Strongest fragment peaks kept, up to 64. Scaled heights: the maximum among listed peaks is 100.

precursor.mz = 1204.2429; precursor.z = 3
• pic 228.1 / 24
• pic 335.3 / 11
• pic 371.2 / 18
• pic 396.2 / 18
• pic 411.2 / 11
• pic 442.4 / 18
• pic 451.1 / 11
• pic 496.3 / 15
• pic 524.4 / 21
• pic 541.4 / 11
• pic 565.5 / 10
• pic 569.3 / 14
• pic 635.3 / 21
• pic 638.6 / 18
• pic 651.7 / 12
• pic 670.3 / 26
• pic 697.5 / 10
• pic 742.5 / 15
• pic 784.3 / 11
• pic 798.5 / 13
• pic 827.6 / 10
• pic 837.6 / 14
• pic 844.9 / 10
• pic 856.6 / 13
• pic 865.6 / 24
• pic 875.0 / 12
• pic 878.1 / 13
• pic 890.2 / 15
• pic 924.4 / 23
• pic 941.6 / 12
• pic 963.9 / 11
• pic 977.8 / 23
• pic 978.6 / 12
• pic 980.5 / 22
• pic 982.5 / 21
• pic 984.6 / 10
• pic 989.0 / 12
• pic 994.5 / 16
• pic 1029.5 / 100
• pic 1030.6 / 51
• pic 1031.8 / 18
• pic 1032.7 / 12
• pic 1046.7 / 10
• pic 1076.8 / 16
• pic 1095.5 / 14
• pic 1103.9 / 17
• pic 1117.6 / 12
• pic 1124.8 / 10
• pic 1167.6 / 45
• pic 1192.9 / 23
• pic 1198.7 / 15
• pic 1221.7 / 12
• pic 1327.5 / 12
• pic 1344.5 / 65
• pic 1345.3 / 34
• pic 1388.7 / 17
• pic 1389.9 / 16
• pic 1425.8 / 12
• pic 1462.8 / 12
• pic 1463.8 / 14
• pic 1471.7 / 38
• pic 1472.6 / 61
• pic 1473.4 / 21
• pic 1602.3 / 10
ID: NLAGGQQPASPGTVGAMNN[+0.9840]VGAGQGVGNKPGSDQTSSAK
Est. probability: 35%
Also possible: NLAGGQQPASPGTVGAMN[+0.9840]NVGAGQGVGNKPGSDQTSSAK (prob. 10%)
Precursor neutral mass: 3609.707 Da
Peak identities (first sequence):
• pic 228.1 / 24 <b2>
• pic 335.3 / 11 <n/a>
• pic 371.2 / 18 <n/a>
• pic 396.2 / 18 <b5-17>
• pic 411.2 / 11 <n/a>
• pic 442.4 / 18 <n/a>
• pic 451.1 / 11 <n/a>
• pic 496.3 / 15 <n/a>
• pic 524.4 / 21 <n/a>
• pic 541.4 / 11 <b6>
• pic 565.5 / 10 <n/a>
• pic 569.3 / 14 <n/a>
• pic 635.3 / 21 <n/a>
• pic 638.6 / 18 <n/a>
• pic 651.7 / 12 <n/a>
• pic 670.3 / 26 <n/a>
• pic 697.5 / 10 <n/a>
• pic 742.5 / 15 <n/a>
• pic 784.3 / 11 <n/a>
• pic 798.5 / 13 <n/a>
• pic 827.6 / 10 <n/a>
• pic 837.6 / 14 <b9>
• pic 844.9 / 10 <n/a>
• pic 856.6 / 13 <n/a>
• pic 865.6 / 24 <n/a>
• pic 875.0 / 12 <b19-18^2>
• pic 878.1 / 13 <n/a>
• pic 890.2 / 15 <n/a>
• pic 924.4 / 23 <b10>
• pic 941.6 / 12 <n/a>
• pic 963.9 / 11 <n/a>
• pic 977.8 / 23 <n/a>
• pic 978.6 / 12 <n/a>
• pic 980.5 / 22 <y21^2>
• pic 982.5 / 21 <n/a>
• pic 984.6 / 10 <n/a>
• pic 989.0 / 12 <n/a>
• pic 994.5 / 16 <n/a>
• pic 1029.5 / 100 <n/a>
• pic 1030.6 / 51 <n/a>
• pic 1031.8 / 18 <n/a>
• pic 1032.7 / 12 <n/a>
• pic 1046.7 / 10 <n/a>
• pic 1076.8 / 16 <n/a>
• pic 1095.5 / 14 <n/a>
• pic 1103.9 / 17 <n/a>
• pic 1117.6 / 12 <n/a>
• pic 1124.8 / 10 <n/a>
• pic 1167.6 / 45 <n/a>
• pic 1192.9 / 23 <n/a>
• pic 1198.7 / 15 <n/a>
• pic 1221.7 / 12 <n/a>
• pic 1327.5 / 12 <n/a>
• pic 1344.5 / 65 <y29^2>
• pic 1345.3 / 34 <n/a>
• pic 1388.7 / 17 <b16-18>
• pic 1389.9 / 16 <n/a>
• pic 1425.8 / 12 <n/a>
• pic 1462.8 / 12 <y32-18^2>
• pic 1463.8 / 14 <n/a>
• pic 1471.7 / 38 <y32^2>
• pic 1472.6 / 61 <n/a>
• pic 1473.4 / 21 <n/a>
• pic 1602.3 / 10 <n/a>

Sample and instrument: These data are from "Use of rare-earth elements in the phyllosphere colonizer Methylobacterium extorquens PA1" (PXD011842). Species: Methylorubrum extorquens PA1. Proteins were cut into peptides with trypsin. Spectra were recorded on Orbitrap Fusion using HCD fragmentation. Expect fragment mass errors of up to 0.5 m/z.